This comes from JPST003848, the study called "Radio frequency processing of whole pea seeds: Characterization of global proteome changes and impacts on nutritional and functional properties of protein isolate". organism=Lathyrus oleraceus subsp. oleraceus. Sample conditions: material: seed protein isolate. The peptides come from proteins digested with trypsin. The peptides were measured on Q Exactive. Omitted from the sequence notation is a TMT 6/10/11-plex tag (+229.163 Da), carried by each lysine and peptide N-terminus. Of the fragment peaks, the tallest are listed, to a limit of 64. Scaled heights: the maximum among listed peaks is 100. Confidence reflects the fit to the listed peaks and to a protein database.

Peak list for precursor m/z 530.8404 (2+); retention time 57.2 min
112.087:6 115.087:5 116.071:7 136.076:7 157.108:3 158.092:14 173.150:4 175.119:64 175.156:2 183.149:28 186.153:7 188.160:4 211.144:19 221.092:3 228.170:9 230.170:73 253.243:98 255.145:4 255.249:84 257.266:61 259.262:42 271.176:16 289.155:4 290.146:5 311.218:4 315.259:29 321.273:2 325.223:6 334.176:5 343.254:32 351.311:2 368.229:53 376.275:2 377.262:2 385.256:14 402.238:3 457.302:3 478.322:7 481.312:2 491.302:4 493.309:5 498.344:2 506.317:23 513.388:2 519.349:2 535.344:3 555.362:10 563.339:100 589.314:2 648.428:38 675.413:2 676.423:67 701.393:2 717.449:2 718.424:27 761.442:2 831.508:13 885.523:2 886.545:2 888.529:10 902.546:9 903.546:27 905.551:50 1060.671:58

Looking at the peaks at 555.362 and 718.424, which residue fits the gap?
It works out to 163.062, which fits tyrosine (Y) (residue mass 163.063).

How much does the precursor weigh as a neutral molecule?
1059.666 Da [(m/z − 1.00728) × 2].

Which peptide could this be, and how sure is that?
LYGLPLR
Certainty: 99%

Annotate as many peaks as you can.
112.09 immonium R-NH3 | 136.08 immonium Y | 157.11 y1-H2O+ | 158.09 y1-NH3+ | 175.12 y1+ | 230.17 intact tag | 271.18 y2-NH3+ | 315.26 a1+ | 334.18 YGL internal | 343.25 b1+ | 368.23 y3-NH3+ | 385.26 y3+ | 478.32 a2+ | 481.31 y4-NH3+ | 498.34 y4+ | 506.32 b2+ | 535.34 a3+ | 555.36 y5+ | 563.34 b3+ | 648.43 a4+ | 676.42 b4+ | 701.39 y6-NH3+ | 718.42 y6+ | 1060.67 prec+

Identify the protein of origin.
argininosuccinate synthase (KIW84_054050, A0A9D4WWL8, Pisum sativum), residues 465 to 471; it is shared, with other genes numbering 1.

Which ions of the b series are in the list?
b1, b2, b3 and b4.

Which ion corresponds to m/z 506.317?
m/z 506.317 = b2+; the first 2 residues (LY), charge 1+.

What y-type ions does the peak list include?
y1, y3, y4, y5 and y6.